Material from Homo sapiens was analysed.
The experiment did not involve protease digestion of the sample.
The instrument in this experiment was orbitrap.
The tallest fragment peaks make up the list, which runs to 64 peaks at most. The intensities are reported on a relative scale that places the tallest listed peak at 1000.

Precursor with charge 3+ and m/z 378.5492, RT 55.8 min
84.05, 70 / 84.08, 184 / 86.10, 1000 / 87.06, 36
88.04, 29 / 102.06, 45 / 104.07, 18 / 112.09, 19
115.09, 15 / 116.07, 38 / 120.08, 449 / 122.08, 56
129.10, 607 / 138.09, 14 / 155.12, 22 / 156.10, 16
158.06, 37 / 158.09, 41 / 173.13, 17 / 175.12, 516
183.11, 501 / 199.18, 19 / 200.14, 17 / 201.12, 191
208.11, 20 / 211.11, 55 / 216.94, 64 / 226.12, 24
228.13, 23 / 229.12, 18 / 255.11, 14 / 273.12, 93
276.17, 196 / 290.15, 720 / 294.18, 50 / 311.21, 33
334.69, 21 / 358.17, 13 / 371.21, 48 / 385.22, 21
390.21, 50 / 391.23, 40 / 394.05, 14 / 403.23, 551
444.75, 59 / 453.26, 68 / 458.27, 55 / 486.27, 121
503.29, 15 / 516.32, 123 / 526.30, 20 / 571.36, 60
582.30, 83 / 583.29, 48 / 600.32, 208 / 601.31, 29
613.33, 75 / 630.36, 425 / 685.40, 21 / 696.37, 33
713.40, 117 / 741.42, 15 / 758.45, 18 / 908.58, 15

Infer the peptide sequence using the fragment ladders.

The precursor at m/z 378.5492, charge 3+, has a neutral mass of 1132.626 Da.

From a start of water plus a proton (19.018), the y ions read from the C-terminal end:
y1 175.12: +156.10 = R
y2 290.15: +115.03 = D
y3 403.23: +113.08 = L/I
y4 516.32: +113.09 = L/I
y5 630.36: +114.04 = N
y6 758.45: +128.09 = K
Mass difference, last y ion to MH+: 375.18 = residues left unassigned

From these steps alone: [375.18]KNLLDR. L = Leu or Ile.

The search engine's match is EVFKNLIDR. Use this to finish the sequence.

375.18 = EVF (calculated 375.179)
Peptide mass: 1132.624 Da (calculated).

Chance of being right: 99%
Fragment ions: 84.05 (Imm-E-H2O), 84.08 (Imm-K-NH3), 86.10 (Imm-L/I), 87.06 (Imm-N), 88.04 (Imm-D), 102.06 (a(1)), 112.09 (Imm-R-NH3), 120.08 (Imm-F), 158.09 (y(1)-NH3), 175.12 (y(1)), 200.14 (internal-NL-CO), 201.12 (a(2)), 211.11 (b(2)-H2O), 228.13 (internal-NL), 229.12 (b(2)), 273.12 (y(2)-NH3), 276.17 (internal-FK), 290.15 (y(2)), 358.17 (b(3)-H2O), 371.21 (y(6)-NH3^2), 385.22 (y(3)-H2O), 390.21 (internal-FKN), 403.23 (y(3)), 444.75 (y(7)-NH3^2), 453.26 (y(7)^2), 486.27 (b(4)-H2O), 516.32 (y(4)), 600.32 (b(5)-H2O), 613.33 (y(5)-NH3), 630.36 (y(5)), 713.40 (b(6)-H2O), 741.42 (y(6)-NH3), 758.45 (y(6))